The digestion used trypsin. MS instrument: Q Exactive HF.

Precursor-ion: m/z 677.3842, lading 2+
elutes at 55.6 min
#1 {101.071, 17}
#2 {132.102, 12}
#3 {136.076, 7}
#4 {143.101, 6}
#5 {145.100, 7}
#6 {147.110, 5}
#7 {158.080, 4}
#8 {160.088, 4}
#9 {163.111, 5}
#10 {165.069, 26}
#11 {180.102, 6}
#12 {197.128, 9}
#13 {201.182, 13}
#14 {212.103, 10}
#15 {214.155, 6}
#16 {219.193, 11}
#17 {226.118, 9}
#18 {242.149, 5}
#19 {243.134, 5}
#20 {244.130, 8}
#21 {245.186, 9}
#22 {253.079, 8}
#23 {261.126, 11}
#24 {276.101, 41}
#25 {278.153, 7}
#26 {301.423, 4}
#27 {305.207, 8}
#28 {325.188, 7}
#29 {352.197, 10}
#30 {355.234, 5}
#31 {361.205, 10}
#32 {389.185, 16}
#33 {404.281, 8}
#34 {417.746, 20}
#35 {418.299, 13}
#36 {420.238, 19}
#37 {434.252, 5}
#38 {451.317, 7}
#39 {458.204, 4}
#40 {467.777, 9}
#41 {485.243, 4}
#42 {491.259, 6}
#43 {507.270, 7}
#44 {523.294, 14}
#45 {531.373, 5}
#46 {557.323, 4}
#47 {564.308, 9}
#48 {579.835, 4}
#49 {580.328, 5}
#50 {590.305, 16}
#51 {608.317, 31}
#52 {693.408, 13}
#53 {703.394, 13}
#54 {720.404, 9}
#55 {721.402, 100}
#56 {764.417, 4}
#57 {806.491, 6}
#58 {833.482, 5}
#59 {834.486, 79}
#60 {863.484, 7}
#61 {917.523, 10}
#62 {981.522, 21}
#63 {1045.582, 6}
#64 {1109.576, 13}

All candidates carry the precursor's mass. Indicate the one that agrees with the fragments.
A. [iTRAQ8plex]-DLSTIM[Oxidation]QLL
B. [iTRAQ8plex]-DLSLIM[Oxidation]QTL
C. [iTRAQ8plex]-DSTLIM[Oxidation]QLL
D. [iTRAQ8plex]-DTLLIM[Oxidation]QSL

C; [iTRAQ8plex]-DSTLIM[Oxidation]QLL.

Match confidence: confident, 99%
Interpreted peaks:
132.102 y_1+
245.186 y_2+
420.238 b_1+
507.270 b_2+
608.317 b_3+
721.402 b_4+
834.486 b_5+
981.522 b_6+
1109.576 b_7+
355.234 y_3-H2O+
590.305 b_3-H2O+
703.394 b_4-H2O+
917.523 b_6-CH4SO+
1045.582 b_7-CH4SO+
580.328 a_3+
693.408 a_4+
806.491 a_5+
214.155 int QL-CO
242.149 int QL
261.126 int IM[Oxidation]
276.101 int M[Oxidation]Q
389.185 int IM[Oxidation]Q
101.071 imm Q